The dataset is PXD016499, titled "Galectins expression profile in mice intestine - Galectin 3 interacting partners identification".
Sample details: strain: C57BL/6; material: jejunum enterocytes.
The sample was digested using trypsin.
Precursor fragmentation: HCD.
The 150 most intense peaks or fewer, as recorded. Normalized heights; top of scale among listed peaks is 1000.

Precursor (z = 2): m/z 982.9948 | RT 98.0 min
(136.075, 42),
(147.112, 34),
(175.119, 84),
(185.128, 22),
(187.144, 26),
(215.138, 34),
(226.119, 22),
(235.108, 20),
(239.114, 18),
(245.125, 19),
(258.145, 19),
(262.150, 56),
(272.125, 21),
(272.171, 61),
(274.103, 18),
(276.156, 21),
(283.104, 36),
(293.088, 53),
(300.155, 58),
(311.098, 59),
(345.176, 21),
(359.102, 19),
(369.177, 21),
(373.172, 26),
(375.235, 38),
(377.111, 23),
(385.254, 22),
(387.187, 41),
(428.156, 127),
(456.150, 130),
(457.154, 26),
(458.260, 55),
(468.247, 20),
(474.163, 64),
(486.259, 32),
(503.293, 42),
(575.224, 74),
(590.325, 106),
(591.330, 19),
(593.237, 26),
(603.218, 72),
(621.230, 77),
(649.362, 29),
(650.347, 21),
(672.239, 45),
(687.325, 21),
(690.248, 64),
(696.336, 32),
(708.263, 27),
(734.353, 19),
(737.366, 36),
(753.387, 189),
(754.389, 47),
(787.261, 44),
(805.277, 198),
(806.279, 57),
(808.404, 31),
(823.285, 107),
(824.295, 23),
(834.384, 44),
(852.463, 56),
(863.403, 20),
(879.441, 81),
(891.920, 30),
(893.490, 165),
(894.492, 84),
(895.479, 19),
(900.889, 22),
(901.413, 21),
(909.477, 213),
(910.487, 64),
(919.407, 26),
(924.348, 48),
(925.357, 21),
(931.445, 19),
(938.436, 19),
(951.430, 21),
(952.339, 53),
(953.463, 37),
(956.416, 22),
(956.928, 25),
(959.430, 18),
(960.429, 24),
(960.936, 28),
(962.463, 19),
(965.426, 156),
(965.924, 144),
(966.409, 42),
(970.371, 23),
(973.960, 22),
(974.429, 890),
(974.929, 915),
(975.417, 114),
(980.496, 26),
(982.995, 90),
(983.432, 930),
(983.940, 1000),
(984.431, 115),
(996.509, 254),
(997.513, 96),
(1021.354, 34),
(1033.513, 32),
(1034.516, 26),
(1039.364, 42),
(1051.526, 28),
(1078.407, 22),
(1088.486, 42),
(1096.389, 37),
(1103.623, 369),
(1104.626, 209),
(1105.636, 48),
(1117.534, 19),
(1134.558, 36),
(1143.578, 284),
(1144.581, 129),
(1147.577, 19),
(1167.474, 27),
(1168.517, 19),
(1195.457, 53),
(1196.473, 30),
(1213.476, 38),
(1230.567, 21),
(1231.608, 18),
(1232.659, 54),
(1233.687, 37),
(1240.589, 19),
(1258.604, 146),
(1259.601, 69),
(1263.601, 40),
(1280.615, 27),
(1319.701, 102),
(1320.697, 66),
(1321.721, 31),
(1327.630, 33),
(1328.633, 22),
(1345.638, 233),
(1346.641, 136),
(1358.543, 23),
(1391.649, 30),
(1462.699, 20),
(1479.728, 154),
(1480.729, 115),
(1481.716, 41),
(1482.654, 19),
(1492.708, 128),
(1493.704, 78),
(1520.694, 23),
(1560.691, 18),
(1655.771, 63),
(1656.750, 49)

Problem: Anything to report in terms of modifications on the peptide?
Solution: Yes. Modification(s): carbamidomethylation on C6.

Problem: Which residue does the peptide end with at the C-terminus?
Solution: Arginine, R.

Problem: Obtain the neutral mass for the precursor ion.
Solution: Result 1963.975 Da; calc: (m/z − 1.00728) × 2.

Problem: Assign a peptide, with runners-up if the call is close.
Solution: LTDGVC[+57.0215]SEPLPFTYLPR
Posterior probability: 99%

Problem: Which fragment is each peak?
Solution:
m/z 175.119: y1
m/z 272.171: y2
m/z 385.254: y3
m/z 649.362: y5
m/z 893.490: y7
m/z 1103.623: y9
m/z 1232.659: y10
m/z 1319.701: y11
m/z 1479.728: y12
m/z 215.138: b2
m/z 387.187: b4
m/z 486.259: b5
m/z 1462.699: y12-17
m/z 369.177: b4-18
m/z 468.247: b5-18
m/z 187.144: a2
m/z 458.260: a5
m/z 982.995: precursor^2
m/z 136.075: Imm-Y
m/z 894.492: y7+i
m/z 1104.626: y9+i
m/z 1105.636: y9+2i
m/z 1320.697: y11+i
m/z 1480.729: y12+i

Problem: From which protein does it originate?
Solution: Transcription factor RelB (Relb, Q04863), residues 362 to 378.

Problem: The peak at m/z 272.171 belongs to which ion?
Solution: The peak at m/z 272.171 is the ion y2, which here means the last 2 residues (PR), charge 1+.